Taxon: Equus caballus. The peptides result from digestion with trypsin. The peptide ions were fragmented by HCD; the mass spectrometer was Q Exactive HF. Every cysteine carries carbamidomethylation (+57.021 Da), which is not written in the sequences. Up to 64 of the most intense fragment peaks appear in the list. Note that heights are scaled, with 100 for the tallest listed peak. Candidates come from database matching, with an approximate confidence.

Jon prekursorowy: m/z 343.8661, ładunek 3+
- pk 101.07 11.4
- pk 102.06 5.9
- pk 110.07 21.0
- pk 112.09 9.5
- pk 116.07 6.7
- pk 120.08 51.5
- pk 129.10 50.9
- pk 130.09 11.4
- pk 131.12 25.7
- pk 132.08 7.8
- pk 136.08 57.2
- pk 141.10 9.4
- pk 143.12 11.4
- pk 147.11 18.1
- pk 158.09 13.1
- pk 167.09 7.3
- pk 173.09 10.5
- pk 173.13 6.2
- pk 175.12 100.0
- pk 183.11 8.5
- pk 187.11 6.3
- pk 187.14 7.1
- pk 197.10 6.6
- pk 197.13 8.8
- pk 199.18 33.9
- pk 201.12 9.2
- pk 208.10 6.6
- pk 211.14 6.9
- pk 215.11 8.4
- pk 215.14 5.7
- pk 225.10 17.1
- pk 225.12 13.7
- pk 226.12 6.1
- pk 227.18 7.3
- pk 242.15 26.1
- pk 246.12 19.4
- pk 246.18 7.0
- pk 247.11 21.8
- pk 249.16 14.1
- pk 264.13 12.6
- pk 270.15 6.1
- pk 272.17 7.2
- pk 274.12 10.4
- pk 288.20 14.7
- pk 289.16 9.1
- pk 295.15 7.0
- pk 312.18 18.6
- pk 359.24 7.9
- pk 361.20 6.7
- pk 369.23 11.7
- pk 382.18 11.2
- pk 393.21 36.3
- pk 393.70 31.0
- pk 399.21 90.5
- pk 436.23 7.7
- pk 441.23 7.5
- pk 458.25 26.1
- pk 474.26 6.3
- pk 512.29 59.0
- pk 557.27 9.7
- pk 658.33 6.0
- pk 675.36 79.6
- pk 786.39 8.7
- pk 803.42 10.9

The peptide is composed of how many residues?
Length: 8 residues.

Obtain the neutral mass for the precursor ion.
Applying (m/z − 1.00728) × 3 yields 1028.576 Da.

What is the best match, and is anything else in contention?
1. ILQYISHR 99%

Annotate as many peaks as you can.
101.07 (Imm-Q), 110.07 (Imm-H), 112.09 (Imm-R-NH3), 136.08 (Imm-Y), 158.09 (y1-NH3), 173.13 (internal IS-CO), 175.12 (y1), 183.11 (internal IS-H2O), 197.10 (internal SH-CO), 199.18 (a2), 201.12 (internal IS), 225.10 (internal SH), 227.18 (b2), 242.15 (internal LQ), 295.15 (y2-NH3), 312.18 (y2), 382.18 (y3-NH3), 393.21 (y6-H2O(2+)), 393.70 (y6-NH3(2+)), 399.21 (y3), 512.29 (y4), 658.33 (y5-NH3), 675.36 (y5), 786.39 (y6-NH3), 803.42 (y6)